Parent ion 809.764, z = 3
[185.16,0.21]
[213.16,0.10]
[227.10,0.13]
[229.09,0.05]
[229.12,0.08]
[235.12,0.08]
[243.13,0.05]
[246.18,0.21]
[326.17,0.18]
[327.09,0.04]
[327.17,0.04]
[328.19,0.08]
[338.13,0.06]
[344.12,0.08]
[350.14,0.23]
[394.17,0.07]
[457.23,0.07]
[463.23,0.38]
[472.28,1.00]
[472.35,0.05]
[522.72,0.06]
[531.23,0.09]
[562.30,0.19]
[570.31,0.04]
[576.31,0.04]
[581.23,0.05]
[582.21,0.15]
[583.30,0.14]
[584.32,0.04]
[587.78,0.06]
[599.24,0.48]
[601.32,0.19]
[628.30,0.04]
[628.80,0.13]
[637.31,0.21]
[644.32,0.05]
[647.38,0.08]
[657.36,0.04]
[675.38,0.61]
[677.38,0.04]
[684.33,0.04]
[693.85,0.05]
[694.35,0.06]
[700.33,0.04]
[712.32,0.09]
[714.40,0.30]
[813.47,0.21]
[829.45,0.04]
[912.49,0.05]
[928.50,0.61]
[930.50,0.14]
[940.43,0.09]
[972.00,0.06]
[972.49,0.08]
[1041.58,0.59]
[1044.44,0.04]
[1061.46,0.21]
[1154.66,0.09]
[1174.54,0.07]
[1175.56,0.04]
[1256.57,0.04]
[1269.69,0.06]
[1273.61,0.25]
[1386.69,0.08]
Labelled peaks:
| m/z | ion |
|---|---|
| 246.18 | y2 |
| 472.28 | y4 |
| 601.32 | y5 |
| 714.40 | y6 |
| 813.47 | y7 |
| 928.50 | y8 |
| 1041.58 | y9 |
| 1154.66 | y10 |
| 1269.69 | y11 |
| 213.16 | b2 |
| 562.30 | b5 |
| 675.38 | b6 |
| 829.45 | b8 |
| 930.50 | b9 |
| 1273.61 | b12 |
| 637.31 | b12++ |
| 1386.69 | b13 |
| 693.85 | b13++ |
| 583.30 | y5-H2O |
| 657.36 | b6-H2O |
| 912.49 | b9-H2O |
| 1256.57 | b12-NH3 |
| 628.30 | b12-H2O++ |
| 628.80 | b12-NH3++ |
| 185.16 | a2 |
| 647.38 | a6 |
| 227.10 | EP internal |
| 229.09 | NN internal |
| 229.12 | DI internal |
| 235.12 | PH internal |
| 243.13 | LE internal |
| 326.17 | DIP internal |
| 328.19 | IDV internal |
| 344.12 | NND internal |
| 350.14 | PHD internal |
| 457.23 | DIID internal |
| 463.23 | LPHD internal |
| 599.24 | PGTNND internal |
| 694.35 | b13++ 13C |
Interpretation: VLPHDIPGTNNDIIDVLEPEVK [99%]
Mods: none | Protein match: LTD domain-containing protein (ASPBRDRAFT_61553, A0A1L9V2F2) | Position in protein: 138-159 | Precursor neutral mass: 2426.270 Da | Order not shown by the fragments: V1-L2, P3-D5, P7-G8, P19-E20, V21-K22

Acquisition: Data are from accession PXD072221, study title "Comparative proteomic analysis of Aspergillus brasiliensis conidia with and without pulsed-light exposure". The sample analysed here came from Aspergillus brasiliensis CBS 101740. Experimental condition: strain: CBS 101740; material: conidia; treatment: untreated control; dose: 0 J/cm2. Digestion protease: trypsin. For these measurements the instrument was Q Exactive HF.